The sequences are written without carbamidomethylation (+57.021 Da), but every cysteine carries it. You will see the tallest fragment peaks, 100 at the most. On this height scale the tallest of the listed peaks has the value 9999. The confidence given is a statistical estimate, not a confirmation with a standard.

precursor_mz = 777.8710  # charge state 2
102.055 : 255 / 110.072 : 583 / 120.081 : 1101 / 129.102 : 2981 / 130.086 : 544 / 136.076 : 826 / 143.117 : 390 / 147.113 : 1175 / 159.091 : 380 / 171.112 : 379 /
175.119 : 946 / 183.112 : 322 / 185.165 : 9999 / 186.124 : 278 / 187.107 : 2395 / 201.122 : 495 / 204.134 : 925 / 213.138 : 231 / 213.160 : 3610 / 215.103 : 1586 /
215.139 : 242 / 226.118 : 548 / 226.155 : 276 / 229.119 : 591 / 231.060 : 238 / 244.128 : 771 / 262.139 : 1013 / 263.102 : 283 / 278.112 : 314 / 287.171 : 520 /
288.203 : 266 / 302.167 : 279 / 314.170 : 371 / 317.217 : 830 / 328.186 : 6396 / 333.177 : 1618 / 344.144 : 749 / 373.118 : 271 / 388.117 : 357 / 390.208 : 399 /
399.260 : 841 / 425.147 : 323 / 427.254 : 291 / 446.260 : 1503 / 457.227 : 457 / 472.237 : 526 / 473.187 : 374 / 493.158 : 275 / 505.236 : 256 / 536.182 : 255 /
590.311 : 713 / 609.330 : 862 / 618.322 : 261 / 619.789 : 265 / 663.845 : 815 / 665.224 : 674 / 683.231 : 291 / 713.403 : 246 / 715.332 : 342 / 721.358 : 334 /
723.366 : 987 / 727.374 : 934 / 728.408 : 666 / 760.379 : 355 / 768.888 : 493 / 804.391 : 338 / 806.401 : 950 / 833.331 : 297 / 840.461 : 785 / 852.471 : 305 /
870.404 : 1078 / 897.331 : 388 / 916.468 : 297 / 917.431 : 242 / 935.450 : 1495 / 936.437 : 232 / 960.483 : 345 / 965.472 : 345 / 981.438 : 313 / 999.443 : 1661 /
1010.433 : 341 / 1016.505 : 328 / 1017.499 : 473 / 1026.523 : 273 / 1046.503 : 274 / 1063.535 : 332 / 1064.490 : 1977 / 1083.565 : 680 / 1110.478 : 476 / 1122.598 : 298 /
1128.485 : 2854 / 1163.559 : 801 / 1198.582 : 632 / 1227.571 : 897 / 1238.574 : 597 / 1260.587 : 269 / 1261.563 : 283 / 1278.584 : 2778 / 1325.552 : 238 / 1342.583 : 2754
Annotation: {"y1": 147.113, "y2": 262.139, "y3": 333.177, "y4": 446.260, "y5": 609.330, "y6": 723.366, "y7": 870.404, "y8": 999.443, "y9": 1128.485, "y11": 1342.583, "b2": 213.160, "b3": 328.186, "b4": 427.254, "y1-18": 129.102, "y1-17": 130.086, "y2-18": 244.128, "y7-64": 806.401, "y8-64": 935.450, "y8-18": 981.438, "y9-64": 1064.490, "y9-18": 1110.478, "y10-64": 1163.559, "y11-64": 1278.584, "y11-17": 1325.552, "a2": 185.165, "a4": 399.260, "internal-VD-28": 187.107, "internal-VE-28": 201.122, "internal-VD": 215.103, "internal-VE": 229.119, "internal-NY": 278.112, "internal-VDV": 314.170, "internal-DVE": 344.144, "internal-M(ox)NY": 425.147, "internal-DVEE": 473.187, "imm. E": 102.055, "imm. Y": 136.076}
Sequence: LVDVEEM(ox)NYLAS(fo)K (0.90)
PTMs: oxidation on M7 and formylation on S12; Elemental formula: C67H107N15O25S; Precursor mass error: -0.6 ppm; Share of listed intensity explained: 68%; Backbone bonds with an ion: 11 of 12; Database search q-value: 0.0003; Source protein: Long-chain-fatty-acid--CoA ligase 1 (Acsl1, P41216); Location: 492-504; Species: Mus musculus; Precursor neutral mass: 1553.727 Da

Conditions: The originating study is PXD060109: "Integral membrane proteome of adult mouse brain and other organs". The sample under study is from Mus musculus. The enzyme used for digestion was trypsin.